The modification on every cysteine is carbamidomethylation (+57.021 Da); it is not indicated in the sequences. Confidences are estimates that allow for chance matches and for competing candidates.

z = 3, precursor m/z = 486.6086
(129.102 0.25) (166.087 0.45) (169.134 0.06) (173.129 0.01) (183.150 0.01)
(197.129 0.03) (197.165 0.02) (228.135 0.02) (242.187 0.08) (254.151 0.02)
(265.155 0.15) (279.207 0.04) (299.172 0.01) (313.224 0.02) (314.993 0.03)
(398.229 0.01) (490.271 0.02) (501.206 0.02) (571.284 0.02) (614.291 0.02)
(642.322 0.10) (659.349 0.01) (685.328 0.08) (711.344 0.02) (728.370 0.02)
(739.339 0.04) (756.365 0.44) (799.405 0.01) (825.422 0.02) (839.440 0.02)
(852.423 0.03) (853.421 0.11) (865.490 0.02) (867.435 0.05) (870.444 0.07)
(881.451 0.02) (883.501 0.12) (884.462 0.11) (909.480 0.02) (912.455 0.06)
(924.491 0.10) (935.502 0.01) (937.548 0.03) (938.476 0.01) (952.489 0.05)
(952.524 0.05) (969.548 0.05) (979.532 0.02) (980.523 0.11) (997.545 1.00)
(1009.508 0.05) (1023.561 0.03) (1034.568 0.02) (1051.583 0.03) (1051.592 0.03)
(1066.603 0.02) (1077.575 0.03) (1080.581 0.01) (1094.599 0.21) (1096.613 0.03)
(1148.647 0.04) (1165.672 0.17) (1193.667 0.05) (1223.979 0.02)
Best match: LKAAIRDDNPVVF, very strong
PTMs: none | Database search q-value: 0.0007 | Protein match: Pyruvate dehydrogenase E1 component subunit beta, mitochondrial (pdhb-1, O44451) | Residues: 179-191 | Organism: Caenorhabditis elegans | Precursor neutral mass: 1456.804 Da | Order taken from the database: L1-K2, A4-D8
Peak assignments: 997.545 = b9 | 166.087 = y1 | 1094.599 = b10 | 1165.672 = a11 | 265.155 = y2 | 883.501 = b8 | 980.523 = b9-NH3 | 242.187 = b2 | 169.134 = int(PV-CO) | 969.548 = a9 | 1193.667 = b11 | 1077.575 = b10-NH3 | 197.129 = int(PV) | 1066.603 = a10 | 501.206 = int(RDDN) | 865.490 = b8-H2O | 313.224 = b3 | 979.532 = b9-H2O | 490.271 = b9-H2O++

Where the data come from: The sample derives from Caenorhabditis elegans. Recorded for this sample: strain: syp-4::ha(ie29); gfp::cosa-1(meIs8); genotype: HA-tagged SYP-4, GFP-tagged COSA-1; material: meiotic nuclei from germline; time: young adult (48 hours after L1); medium: peptone-enriched nematode growth medium with E. coli OP50; treatment: bait: anti-HA antibody (SYP-4::HA); extract: anti-HA immunoprecipitation, in-gel digestion. Enzymatic digestion was performed using chymotrypsin.